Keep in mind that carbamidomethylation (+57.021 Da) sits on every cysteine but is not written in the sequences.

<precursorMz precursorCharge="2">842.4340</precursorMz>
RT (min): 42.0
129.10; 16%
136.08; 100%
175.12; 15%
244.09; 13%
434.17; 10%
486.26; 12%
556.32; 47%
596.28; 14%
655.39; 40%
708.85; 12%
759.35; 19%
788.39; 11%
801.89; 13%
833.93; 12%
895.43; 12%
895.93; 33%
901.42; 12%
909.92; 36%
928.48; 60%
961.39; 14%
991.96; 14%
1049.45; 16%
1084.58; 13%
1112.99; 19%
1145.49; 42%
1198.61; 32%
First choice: KLEDNGVGTDVPVANR [0.90]
Elemental formula: C70H118N22O26; Theoretical neutral mass: 1682.8588 Da; Mass error: -3.2 ppm; Intensity explained: 34%; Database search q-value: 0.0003; Protein match: RRM domain-containing protein (A0A3Q7J5F6); Residues: 8-23; Organism: Solanum lycopersicum; Precursor neutral mass: 1682.853 Da; Order not shown by the fragments: K1-D4, G6-V7, G8-D10, P12-N15
Fragment ions:
- y1, 175.12
- b4, 486.26
- y5, 556.32
- y6, 655.39
- y9, 928.48
- y11, 1084.58
- y12, 1198.61

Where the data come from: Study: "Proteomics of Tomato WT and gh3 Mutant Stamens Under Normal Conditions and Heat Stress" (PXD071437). Source organism: Solanum lycopersicum. Proteomes of tomato Micro-Tom wild type and gh3 mutant stamens are compared. Stamens from 10 mm buds were sampled under normal conditions and after 5 days of heat stress. The design tests genotype and heat effects. Experimental condition: strain: Micro-Tom; material: stamens from 10 mm floral buds. The proteins were cleaved with trypsin. The instrument used was Q Exactive.